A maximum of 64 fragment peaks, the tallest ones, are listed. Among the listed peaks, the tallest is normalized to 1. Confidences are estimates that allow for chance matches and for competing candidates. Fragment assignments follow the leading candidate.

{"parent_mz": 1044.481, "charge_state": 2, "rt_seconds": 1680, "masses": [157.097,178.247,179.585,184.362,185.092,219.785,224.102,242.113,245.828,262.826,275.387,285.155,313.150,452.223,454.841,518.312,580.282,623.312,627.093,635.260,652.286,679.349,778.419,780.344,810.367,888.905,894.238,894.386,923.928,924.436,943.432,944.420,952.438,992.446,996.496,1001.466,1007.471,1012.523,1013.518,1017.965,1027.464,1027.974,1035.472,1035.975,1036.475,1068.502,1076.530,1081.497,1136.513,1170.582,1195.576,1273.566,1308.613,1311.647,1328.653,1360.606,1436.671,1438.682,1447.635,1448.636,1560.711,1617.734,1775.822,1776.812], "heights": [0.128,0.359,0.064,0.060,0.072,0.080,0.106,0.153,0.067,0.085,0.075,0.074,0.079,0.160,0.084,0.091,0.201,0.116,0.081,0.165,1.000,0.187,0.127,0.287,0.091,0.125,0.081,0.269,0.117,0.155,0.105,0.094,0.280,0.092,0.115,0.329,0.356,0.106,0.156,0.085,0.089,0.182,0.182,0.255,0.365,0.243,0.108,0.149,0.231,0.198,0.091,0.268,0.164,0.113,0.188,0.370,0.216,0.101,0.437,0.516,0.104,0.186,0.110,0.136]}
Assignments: 652.286 = y5+; 780.344 = y6+ +Q; 894.386 = y7+ +N; 1007.471 = y8+ +L; 1136.513 = y9+ +E; 1273.566 = y10+ +H; 1360.606 = y11+ +S; 1447.635 = y12+ +S; 1560.711 = y13+ +L; 1617.734 = y14+ +G; 1775.822 = y16+ +GT; 923.928 = y17++ +A; 185.092 = b2+ +SP; 242.113 = b3+ +G; 313.150 = b4+ +A; 952.438 = b11+; 1081.497 = b12+ +E; 1308.613 = b14+ +LN; 1436.671 = b15+ +Q; 635.260 = y5-NH3+; 943.432 = y18-H2O++; 992.446 = y19-NH3++; 224.102 = b3-H2O+; 623.312 = b8-H2O+; 157.097 = a2+; 285.155 = a4+; 1035.472 = precursor-H2O++; 1035.975 = precursor-NH3++; 924.436 = y17++ M+1; 1036.475 = precursor-NH3++ M+1; 1448.636 = y12+ M+1; 1776.812 = y16+ M+1
Match: SPGAGTGLSSHELNQPGC[Carbamidomethyl]YR
Est. probability: 99%
Modifications: carbamidomethylation on C18
Elemental formula: C86H134N28O31S
Theoretical neutral mass: 2086.9491 Da
Intensity explained: 63%
From protein: Isoleucine--tRNA ligase (ileS, A0AAD1BKA8)
Residues: 189-208
Specificity: one end was not made by the enzyme
Order taken from the database: S1-P2, G5-T6, P16-R20

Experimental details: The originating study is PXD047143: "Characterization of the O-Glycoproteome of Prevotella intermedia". The sample under study is from Prevotella intermedia ATCC 25611 = DSM 20706. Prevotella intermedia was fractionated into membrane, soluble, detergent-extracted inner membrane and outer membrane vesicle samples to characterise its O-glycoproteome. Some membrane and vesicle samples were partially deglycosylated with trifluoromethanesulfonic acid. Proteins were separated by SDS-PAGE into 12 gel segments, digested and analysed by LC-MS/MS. Experimental condition: strain: ATCC 25611. Protein digestion was performed with trypsin. Spectra were acquired on Orbitrap Fusion Lumos.